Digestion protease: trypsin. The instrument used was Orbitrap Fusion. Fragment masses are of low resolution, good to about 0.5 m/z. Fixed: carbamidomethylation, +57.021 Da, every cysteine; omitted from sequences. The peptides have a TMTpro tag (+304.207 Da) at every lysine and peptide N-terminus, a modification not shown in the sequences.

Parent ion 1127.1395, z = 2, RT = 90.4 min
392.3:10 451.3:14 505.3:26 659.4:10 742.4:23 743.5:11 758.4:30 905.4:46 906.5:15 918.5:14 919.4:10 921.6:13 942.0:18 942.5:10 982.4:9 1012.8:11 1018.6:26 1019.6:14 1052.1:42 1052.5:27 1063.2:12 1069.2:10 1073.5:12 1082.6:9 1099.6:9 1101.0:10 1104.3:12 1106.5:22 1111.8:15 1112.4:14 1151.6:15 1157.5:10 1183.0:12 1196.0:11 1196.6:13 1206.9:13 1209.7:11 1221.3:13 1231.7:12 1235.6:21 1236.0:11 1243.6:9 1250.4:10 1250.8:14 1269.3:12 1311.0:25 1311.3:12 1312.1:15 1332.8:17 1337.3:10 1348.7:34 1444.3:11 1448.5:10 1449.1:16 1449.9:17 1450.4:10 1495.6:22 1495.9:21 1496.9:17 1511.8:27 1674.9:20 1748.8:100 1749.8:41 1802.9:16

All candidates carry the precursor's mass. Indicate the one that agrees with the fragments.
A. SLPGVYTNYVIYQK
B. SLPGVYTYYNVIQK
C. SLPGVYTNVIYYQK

Which one? C, SLPGVYTNVIYYQK. Count the b and y ions that match: 14 for A, 14 for B and 18 for C.

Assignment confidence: 0.99
Fragment annotation:
451.3 → y1
742.4 → y3
905.4 → y4
1018.6 → y5
1231.7 → y7
1332.8 → y8
1495.9 → y9
1748.8 → y12
392.3 → b1
505.3 → b2
659.4 → b4
758.4 → b5
921.6 → b6
1235.6 → b9
1348.7 → b10
1511.8 → b11
1674.9 → b12
1802.9 → b13
1099.6 → y6-H2O
743.5 → y3 isotope
906.5 → y4 isotope
1019.6 → y5 isotope
1496.9 → y9 isotope
1749.8 → y12 isotope